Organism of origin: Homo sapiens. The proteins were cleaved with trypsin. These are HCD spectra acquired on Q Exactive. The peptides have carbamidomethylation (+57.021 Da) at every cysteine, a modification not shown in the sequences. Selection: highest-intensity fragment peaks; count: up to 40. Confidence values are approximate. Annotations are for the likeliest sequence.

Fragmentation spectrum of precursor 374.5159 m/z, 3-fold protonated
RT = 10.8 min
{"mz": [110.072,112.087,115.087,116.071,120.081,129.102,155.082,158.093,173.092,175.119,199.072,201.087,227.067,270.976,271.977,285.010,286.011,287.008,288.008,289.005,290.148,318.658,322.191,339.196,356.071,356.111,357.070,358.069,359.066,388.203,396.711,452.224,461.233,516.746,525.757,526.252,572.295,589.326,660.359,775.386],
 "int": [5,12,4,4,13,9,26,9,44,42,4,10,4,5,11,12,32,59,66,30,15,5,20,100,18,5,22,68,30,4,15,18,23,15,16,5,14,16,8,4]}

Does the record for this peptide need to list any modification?
None to report.

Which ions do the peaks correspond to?
175.119 is y1 | 322.191 is y2 | 339.196 is y5++ | 396.711 is y6++ | 461.233 is y7++ | 525.757 is y8++ | 201.087 is b2 | 158.093 is y1-NH3 | 589.326 is y4-NH3 | 660.359 is y5-NH3 | 775.386 is y6-NH3 | 388.203 is y6-NH3++ | 452.224 is y7-H2O++ | 516.746 is y8-H2O++ | 173.092 is a2 | 112.087 is R-NH3 immonium | 120.081 is F immonium

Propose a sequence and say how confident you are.
AEEDAQRFR
Assignment confidence: firm, 99%

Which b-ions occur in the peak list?
b2.

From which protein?
Plectin (PLEC, Q15149), residues 2536 to 2544.